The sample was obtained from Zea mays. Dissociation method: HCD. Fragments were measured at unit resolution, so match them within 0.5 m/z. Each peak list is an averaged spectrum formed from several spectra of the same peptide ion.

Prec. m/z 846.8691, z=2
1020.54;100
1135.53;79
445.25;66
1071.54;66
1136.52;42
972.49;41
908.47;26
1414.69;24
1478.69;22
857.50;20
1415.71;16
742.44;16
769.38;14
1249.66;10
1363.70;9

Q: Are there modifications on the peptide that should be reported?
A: Yes, namely oxidation on M9.

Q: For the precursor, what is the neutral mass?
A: The neutral mass is 1691.724 Da, from (m/z − 1.00728) × 2.

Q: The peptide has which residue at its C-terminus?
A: Lysine, K.

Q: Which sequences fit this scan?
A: TLDDIYDDM[Oxidation]VEYGK
Est. probability: 0.99

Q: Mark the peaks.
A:
y9: 1135.53
b4: 445.25
y9+i: 1136.52
y8: 972.49
y12: 1478.69
y7: 857.50
y6: 742.44
y11: 1363.70

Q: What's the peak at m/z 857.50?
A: Ion y7 is the peak at m/z 857.50: the last 7 residues (DMVEYGK), charge 1+.

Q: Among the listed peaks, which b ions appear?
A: b4.